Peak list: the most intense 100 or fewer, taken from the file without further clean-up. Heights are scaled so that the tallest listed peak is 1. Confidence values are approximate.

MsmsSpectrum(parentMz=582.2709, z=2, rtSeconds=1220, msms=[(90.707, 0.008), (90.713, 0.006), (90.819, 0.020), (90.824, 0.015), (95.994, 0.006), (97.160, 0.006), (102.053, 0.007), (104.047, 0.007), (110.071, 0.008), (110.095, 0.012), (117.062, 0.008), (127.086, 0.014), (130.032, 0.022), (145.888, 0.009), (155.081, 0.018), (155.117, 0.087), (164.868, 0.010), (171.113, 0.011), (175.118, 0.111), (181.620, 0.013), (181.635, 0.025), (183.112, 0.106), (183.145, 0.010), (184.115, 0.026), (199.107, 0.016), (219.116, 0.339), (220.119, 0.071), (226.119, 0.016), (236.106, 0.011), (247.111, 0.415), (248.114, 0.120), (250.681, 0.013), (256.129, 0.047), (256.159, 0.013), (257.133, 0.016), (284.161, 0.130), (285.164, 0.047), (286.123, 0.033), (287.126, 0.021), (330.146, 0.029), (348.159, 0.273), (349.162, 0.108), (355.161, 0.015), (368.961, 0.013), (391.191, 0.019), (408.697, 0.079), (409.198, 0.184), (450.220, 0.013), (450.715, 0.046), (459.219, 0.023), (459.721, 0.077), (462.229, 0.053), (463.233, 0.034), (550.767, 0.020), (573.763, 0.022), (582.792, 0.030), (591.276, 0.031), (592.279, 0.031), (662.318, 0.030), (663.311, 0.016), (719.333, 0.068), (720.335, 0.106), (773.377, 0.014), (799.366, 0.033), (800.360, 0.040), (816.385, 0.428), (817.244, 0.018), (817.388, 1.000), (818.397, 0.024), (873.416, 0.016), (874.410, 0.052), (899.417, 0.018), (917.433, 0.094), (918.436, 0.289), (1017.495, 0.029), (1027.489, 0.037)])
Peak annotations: 175.118 -> y1; 391.191 -> y3; 462.229 -> y4; 591.276 -> y5; 662.318 -> y6; 719.333 -> y7; 816.385 -> y8; 408.697 -> y8++; 917.433 -> y9; 459.219 -> y9++; 247.111 -> b2; 348.159 -> b3; 799.366 -> y8-NH3; 899.417 -> y9-H2O; 450.220 -> y9-H2O++; 183.112 -> b2-CH4SO; 284.161 -> b3-CH4SO; 330.146 -> b3-H2O; 219.116 -> a2; 573.763 -> prec-NH3++; 127.086 -> internal PG-CO; 155.081 -> internal PG; 171.113 -> internal TP-CO; 199.107 -> internal TP; 226.119 -> internal PGA; 256.129 -> internal TPG; 355.161 -> internal PGAE; 184.115 -> b2-CH4SO isotope; 220.119 -> a2 isotope; 248.114 -> b2 isotope; 257.133 -> internal TPG isotope; 285.164 -> b3-CH4SO isotope; 349.162 -> b3 isotope; 463.233 -> y4 isotope
Candidate peptides:
* M[+15.9949]VTPGAEATDR - 99%
Modified residues: oxidation on M1 | Chemical formula: C46H78N14O19S | Calculated monoisotopic mass: 1162.5288 Da | Share of listed intensity explained: 54% | Cleavages seen: 8 of 10 | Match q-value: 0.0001 | Precursor neutral mass: 1162.527 Da | Peptide ends: one end was not made by the enzyme | Order taken from the database: M1-V2, T9-D10

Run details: The origin of the sample is Arabidopsis thaliana. Recorded for this sample: genotype: DCS1 overexpression (YFP tag); treatment: immunoprecipitation bait DCS1 (YFP tag). The digestion used trypsin. Spectra from Orbitrap Fusion, fragmentation method HCD.